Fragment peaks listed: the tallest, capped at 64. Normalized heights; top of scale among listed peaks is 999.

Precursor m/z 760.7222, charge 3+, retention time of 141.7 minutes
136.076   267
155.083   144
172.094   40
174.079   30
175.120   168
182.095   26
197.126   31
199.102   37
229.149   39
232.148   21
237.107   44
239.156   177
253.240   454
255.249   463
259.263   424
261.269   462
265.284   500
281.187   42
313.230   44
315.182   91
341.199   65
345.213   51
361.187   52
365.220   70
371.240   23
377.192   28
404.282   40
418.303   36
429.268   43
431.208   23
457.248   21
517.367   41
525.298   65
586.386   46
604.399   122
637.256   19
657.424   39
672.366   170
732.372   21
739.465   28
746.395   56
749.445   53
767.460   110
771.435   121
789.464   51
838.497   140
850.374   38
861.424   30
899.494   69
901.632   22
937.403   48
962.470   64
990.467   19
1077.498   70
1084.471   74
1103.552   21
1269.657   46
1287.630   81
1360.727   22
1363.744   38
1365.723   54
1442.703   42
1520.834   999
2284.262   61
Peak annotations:
175.12,y_1
637.26,y_5
850.37,y_7
937.40,y_8
1084.47,y_9
525.30,b_2
672.37,b_3
771.44,b_4
899.49,b_5
136.08,Imm-Y
Candidate peptides:
1. (tmtpro)-GYFVQPTVFSNVTDDMR | 0.90
Mods: a TMTpro tag on the N-terminus; Chemical formula: C96[13C]7H155N23[15N]2O31S; Calculated monoisotopic mass: 2279.1217 Da; Mass error: +10.1 ppm; Matched intensity: 15%; Observed mass: 2279.145 Da
Probably mixed in: (tmtpro)-VLSYAPGPLDTDMQQLAR, 3+, precursor 760.41. Ions: b_2 517.37, b_3 604.40, y_6 746.40, b_4 767.46, b_5 838.50, y_7 861.42, y_8 962.47, y_9 1077.50, y_11 1287.63

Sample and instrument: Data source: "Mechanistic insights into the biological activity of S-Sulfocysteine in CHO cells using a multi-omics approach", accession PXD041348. The analysed material came from Cricetulus griseus. Recorded for this sample: run type: fraction series; strain: CHO-K1 GS; material: cells; extract: tryptic peptides, high pH reversed-phase fraction; fraction: fraction 3. The proteins underwent trypsin digestion. Instrument | timsTOF Pro.